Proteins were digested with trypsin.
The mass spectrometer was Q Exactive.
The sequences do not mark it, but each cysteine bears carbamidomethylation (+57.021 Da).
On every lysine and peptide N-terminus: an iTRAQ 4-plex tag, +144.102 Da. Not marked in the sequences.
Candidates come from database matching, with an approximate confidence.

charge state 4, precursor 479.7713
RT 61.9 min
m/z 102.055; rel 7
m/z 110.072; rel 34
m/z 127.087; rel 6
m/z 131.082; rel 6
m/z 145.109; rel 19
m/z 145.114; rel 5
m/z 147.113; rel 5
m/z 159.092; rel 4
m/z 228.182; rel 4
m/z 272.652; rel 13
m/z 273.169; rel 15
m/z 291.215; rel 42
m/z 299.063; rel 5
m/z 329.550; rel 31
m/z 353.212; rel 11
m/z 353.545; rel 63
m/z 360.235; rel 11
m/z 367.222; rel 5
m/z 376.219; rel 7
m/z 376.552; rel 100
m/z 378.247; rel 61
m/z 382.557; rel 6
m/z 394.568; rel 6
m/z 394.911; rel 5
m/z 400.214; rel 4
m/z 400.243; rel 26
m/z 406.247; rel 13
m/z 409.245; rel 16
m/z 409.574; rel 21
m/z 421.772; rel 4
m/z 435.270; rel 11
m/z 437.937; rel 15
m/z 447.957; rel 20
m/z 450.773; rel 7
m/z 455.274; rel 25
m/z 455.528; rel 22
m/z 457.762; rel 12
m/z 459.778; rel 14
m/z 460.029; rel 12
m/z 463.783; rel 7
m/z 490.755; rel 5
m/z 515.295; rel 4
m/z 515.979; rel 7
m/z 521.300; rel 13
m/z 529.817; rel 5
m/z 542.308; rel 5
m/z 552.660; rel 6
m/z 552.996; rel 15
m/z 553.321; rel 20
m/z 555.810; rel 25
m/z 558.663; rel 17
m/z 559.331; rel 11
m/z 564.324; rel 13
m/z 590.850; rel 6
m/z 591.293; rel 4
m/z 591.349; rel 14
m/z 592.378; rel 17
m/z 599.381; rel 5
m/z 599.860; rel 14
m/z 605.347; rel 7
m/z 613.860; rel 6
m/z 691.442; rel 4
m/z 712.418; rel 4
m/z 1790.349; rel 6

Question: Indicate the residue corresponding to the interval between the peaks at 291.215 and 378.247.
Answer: Here the gap is 87.032, a match for serine (S) with its residue mass of 87.032.

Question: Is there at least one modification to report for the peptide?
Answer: Yes, list phosphorylation on S7.

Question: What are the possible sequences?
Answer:
- QIEKRDS[Phospho]VLTSK (prob. 99%)

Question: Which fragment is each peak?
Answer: 102.06 -> immonium E | 145.11 -> tag ion | 273.17 -> b1 | 291.22 -> y1 | 353.55 -> b6^3 | 360.24 -> y2-18 | 378.25 -> y2 | 455.27 -> prec-98^4 | 455.53 -> prec-98^4 M+1 | 463.78 -> b5-17^2 | 515.30 -> b3 | 521.30 -> b6-17^2 | 529.82 -> b6^2 | 564.32 -> b7-98^2 | 592.38 -> y4 | 613.86 -> b8-98^2 | 691.44 -> y5

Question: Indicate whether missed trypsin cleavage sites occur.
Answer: 2 altogether: after K4 and R5.